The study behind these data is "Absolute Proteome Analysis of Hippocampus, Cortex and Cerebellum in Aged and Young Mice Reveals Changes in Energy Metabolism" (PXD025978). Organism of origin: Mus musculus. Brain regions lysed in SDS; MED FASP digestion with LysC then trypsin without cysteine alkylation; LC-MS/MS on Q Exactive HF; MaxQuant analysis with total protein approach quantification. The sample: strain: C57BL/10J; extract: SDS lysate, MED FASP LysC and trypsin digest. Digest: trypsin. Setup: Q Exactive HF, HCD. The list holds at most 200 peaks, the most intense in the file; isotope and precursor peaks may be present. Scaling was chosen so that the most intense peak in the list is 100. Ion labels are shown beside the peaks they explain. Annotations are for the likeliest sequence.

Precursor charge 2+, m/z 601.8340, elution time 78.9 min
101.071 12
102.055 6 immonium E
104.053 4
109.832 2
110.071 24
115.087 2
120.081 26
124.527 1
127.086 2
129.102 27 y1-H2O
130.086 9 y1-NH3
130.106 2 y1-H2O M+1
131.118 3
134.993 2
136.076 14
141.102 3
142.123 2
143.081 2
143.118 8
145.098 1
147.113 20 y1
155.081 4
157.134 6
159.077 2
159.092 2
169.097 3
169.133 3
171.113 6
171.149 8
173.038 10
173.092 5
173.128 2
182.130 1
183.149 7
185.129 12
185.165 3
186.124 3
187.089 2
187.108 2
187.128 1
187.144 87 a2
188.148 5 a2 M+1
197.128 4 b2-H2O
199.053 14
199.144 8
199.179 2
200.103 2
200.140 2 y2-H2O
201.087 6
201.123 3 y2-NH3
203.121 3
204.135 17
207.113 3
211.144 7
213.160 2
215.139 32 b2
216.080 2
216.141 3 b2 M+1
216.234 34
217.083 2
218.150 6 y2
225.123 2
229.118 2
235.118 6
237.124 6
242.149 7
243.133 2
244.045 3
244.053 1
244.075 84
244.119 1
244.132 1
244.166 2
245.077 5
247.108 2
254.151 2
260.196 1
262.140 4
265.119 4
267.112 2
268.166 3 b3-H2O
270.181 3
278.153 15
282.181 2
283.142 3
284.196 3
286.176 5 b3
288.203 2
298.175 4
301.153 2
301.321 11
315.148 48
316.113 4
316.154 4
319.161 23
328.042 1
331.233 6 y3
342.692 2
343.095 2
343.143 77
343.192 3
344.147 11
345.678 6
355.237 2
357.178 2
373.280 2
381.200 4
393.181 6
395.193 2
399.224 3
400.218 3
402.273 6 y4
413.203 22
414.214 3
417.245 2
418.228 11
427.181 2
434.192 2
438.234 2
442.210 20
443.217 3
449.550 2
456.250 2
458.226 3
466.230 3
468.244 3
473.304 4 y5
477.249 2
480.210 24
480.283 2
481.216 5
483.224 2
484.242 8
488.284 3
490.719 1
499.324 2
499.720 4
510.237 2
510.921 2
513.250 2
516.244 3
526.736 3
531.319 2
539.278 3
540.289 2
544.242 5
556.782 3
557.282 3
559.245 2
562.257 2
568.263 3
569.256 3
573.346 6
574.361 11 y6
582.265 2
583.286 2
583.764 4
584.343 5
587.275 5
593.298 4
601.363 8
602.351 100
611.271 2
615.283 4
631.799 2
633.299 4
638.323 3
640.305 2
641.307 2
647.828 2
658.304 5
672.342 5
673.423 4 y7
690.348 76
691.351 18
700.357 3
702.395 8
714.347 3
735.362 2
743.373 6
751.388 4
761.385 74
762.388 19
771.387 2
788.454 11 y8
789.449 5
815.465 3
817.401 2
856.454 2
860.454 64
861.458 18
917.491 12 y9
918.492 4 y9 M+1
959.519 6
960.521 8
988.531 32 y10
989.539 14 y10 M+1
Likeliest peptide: TLAEDVTAALAK (confidence 0.99)
Bonds covered: 10 of 11; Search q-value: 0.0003; Organism: Mus musculus; Measured neutral mass: 1201.653 Da; Cleavage: one end was not made by the enzyme